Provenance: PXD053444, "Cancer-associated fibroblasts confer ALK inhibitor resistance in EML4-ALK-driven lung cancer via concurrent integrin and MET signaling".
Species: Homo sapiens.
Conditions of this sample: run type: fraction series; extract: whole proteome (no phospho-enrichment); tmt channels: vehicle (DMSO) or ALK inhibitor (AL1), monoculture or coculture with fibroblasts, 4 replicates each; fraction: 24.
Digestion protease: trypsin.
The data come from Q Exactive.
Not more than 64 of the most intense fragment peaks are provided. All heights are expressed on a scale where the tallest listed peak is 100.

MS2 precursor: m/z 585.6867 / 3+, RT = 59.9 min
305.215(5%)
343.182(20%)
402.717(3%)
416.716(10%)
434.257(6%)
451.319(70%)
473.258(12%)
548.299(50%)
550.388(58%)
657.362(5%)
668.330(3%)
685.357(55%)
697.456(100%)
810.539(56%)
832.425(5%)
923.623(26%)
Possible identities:
1) (tmtpro)-ENHFLIFVK(tmtpro)	almost certain
Modifications: a TMTpro tag on the N-terminus and a TMTpro tag on K9
Theoretical neutral mass: 1754.0376 Da
Bond coverage: 8 of 8
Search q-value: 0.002
Source protein: Schlafen family member 5 (SLFN5, Q08AF3)
Position in protein: 92-100
Protein's organism: Homo sapiens
What each peak is:
305.22 cleaved tag
343.18 b3++
416.72 b4++
434.26 b1
451.32 y1
473.26 b5++
548.30 b2
550.39 y2
657.36 a3
668.33 b3-NH3
685.36 b3
697.46 y3
810.54 y4
832.43 b4
923.62 y5